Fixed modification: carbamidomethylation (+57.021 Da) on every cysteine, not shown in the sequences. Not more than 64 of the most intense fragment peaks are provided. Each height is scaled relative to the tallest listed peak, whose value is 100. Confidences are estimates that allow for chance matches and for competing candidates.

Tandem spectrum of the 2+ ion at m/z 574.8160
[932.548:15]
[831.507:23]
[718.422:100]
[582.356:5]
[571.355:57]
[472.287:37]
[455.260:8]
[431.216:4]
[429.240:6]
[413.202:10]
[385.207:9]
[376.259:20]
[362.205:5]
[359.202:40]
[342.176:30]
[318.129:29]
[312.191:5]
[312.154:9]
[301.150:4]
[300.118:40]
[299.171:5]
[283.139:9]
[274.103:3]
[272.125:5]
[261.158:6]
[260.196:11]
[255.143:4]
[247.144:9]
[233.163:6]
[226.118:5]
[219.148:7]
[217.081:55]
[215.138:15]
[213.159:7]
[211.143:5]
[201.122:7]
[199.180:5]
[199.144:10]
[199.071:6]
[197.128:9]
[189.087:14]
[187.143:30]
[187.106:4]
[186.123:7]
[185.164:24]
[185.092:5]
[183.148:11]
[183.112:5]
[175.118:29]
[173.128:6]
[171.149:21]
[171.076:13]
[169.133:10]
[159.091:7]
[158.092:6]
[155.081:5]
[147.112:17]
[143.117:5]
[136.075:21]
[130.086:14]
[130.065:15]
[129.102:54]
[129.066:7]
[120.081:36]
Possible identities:
1. TDTLFVLPSR [almost certain]
Modifications: none
Molecular formula: C52H85N13O16
Mass error: -5.5 ppm
Matched intensity: 67%
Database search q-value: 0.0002
Neutral mass: 1147.617 Da
Residues the ladder does not order: T1-D2, P8-S9
Peak annotations: 120.081 immonium F | 158.092 y1-NH3 | 175.118 y1 | 183.148 internal LP-CO | 185.092 internal PS | 185.164 internal VL-CO | 187.143 internal TL-CO | 189.087 a2 | 197.128 internal TL-H2O | 199.071 b2-H2O | 211.143 internal LP | 213.159 internal VL | 215.138 internal TL | 217.081 b2 | 219.148 internal FV-CO | 233.163 internal LF-CO | 247.144 internal FV | 261.158 internal LF | 300.118 b3-H2O | 318.129 b3 | 342.176 y3-NH3 | 359.202 y3 | 362.205 internal TLF | 413.202 b4-H2O | 431.216 b4 | 455.260 y4-NH3 | 472.287 y4 | 571.355 y5 | 718.422 y6 | 831.507 y7 | 932.548 y8

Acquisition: This one is from Mus musculus. Experimental condition: material: male germ cells; fraction: fraction 4. Protein cleavage by trypsin. MS2 spectra: HCD, acquired on Q Exactive HF.